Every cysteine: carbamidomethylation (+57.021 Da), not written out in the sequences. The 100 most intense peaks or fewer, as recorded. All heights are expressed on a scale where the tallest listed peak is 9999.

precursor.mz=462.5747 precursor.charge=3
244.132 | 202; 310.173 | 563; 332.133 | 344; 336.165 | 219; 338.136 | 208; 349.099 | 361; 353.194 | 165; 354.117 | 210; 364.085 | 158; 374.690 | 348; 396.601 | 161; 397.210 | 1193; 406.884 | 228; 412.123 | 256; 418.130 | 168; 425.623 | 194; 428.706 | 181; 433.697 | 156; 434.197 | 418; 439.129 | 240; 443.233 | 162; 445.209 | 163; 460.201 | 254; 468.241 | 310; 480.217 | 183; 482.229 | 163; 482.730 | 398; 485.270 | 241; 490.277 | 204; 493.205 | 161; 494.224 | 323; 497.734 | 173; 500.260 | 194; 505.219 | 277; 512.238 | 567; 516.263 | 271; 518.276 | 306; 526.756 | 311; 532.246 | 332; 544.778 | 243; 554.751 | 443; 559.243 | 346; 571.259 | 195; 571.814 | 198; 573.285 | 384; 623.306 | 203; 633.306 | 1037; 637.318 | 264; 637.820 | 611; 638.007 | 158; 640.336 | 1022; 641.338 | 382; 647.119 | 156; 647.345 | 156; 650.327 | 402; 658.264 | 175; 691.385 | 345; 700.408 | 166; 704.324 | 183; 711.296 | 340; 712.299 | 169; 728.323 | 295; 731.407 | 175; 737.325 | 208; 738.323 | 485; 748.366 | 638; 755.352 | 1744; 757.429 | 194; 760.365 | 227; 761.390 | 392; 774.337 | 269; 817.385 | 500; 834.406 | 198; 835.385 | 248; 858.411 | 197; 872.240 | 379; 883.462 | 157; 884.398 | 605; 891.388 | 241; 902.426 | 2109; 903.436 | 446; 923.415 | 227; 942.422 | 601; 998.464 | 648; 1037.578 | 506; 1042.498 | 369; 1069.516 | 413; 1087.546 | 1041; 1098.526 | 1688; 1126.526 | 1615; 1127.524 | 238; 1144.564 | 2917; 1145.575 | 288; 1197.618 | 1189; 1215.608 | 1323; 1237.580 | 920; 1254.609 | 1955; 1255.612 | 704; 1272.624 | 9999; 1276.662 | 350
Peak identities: 310.173 -> y2; 397.210 -> y3; 512.238 -> y4; 640.336 -> y5; 755.352 -> y6; 902.426 -> y7; 1087.546 -> y9; 1144.564 -> y10; 1215.608 -> y11; 1272.624 -> y12; 494.224 -> y4-H2O; 623.306 -> y5-NH3; 738.323 -> y6-NH3; 1254.609 -> y12-H2O; 244.132 -> int DK; 641.338 -> y5 13C; 903.436 -> y7 13C; 1145.575 -> y10 13C; 1255.612 -> y12-H2O 13C
Proposed peptide: IGAGGKFDKDSYK
Conf.: near certain
Other candidates: none in contention
Calculated monoisotopic mass: 1384.6987 Da; Cleavages seen: 10 of 12; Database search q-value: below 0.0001; Neutral mass: 1384.702 Da; Stretches of unproven order: G5-K6, Y12-K13

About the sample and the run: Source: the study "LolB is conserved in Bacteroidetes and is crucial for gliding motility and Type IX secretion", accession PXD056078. The sample originates from Flavobacterium johnsoniae. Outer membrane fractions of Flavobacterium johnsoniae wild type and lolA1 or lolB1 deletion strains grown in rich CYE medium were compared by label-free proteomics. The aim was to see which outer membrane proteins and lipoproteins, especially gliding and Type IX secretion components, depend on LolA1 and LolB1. The sample was digested using trypsin. The mass spectrometer was timsTOF Pro.